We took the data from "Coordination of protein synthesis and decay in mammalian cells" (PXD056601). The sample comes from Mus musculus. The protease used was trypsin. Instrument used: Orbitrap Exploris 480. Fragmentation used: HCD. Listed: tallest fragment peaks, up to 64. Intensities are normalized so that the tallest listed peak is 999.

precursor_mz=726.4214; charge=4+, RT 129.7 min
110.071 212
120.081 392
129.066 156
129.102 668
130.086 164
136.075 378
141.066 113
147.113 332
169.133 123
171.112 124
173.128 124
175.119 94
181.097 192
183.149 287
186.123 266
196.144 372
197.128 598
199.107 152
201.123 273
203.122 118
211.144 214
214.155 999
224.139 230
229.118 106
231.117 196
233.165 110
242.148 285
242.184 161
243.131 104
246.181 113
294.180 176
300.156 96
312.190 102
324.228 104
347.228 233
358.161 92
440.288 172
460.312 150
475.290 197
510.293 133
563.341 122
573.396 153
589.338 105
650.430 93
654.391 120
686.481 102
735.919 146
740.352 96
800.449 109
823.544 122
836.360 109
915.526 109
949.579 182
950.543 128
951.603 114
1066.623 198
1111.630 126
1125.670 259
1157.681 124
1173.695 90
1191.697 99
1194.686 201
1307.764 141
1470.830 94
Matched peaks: y(1) +K (147.11), y(2) +V (246.18), y(3) +T (347.23), y(4) +L (460.31), y(5) +L (573.40), y(6) +L (686.48), y(7) +H (823.54), y(8) +Q (951.60), y(9) +D (1066.62), y(10) +Q (1194.69), y(11) +L (1307.76), y(11)(2+) (654.39), y(12) +Y (1470.83), y(12)(2+) (735.92), y(13)(2+) +E (800.45), y(19)(2+) (1111.63), b(2) +QL (242.15), y(1)-18 (129.10), y(1)-17 (130.09), y(10)-17(2+) (589.34), b(2)-18 (224.14), b(11)-17 (1173.70), a(2) (214.16), internal PT-28 (171.11), internal TV-28 (173.13), internal PT-18 (181.10), internal LP-28 (183.15), internal PT (199.11), internal TV (201.12), internal LP (211.14), internal DI (229.12), internal LK (242.18), internal LPT-18 (294.18), internal LAD (300.16), internal LPT (312.19), internal PIL (324.23), internal DIE (358.16), internal PTLK (440.29), internal PILAD (510.29), immonium H (110.07), immonium Y (136.08)
Potential peptides:
  QLPTLKPILADIEYLQDQHLLLTVK (confidence 0.99)
PTMs: none
Chemical formula: C135H224N32O38
Mass error: -0.5 ppm
Backbone bonds with an ion: 15 of 24
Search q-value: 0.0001
Source protein: Phosphatidylinositol 3,4,5-trisphosphate 5-phosphatase 2 (Inppl1, Q6P549)
Position in protein: 803-827
Measured neutral mass: 2901.656 Da
Residues the ladder does not order: Q1-L2, P3-K6, P7-I12